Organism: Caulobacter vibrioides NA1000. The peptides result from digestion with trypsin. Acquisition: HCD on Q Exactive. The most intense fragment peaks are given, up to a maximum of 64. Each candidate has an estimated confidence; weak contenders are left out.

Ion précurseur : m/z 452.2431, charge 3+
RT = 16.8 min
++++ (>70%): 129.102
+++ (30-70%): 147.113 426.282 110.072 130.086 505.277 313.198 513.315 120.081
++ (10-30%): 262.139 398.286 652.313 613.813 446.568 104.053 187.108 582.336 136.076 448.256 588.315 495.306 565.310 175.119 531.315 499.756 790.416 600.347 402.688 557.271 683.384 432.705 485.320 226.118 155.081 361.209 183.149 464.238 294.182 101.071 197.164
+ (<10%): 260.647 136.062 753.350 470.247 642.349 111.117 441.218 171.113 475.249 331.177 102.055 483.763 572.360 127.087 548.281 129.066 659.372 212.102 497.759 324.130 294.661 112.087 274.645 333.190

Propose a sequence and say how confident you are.
KLDAHMQGLVDK, probability 0.99

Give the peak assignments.
imm Q at 101.07, imm M at 104.05, imm H at 110.07, y1-H2O at 129.10, y1-NH3 at 130.09, y1 at 147.11, y2 at 262.14, b5-NH3^2 at 274.65, internal DAH at 324.13, y3 at 361.21, b8-NH3^2 at 432.71, b8^2 at 441.22, p-NH3^3 at 446.57, y8^2 at 464.24, b9^2 at 497.76, y9^2 at 499.76, y5 at 531.32, b5-NH3 at 548.28, y10^2 at 557.27, b5 at 565.31, y11^2 at 613.81, y6-NH3 at 642.35, y6 at 659.37, y7 at 790.42

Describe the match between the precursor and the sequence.
We calculate m/z 452.2431, so the error is 0.0 ppm.

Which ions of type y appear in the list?
y1, y2, y3, y5, y6, y7, y8, y9, y10 and y11.

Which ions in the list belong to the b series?
b5, b8 and b9.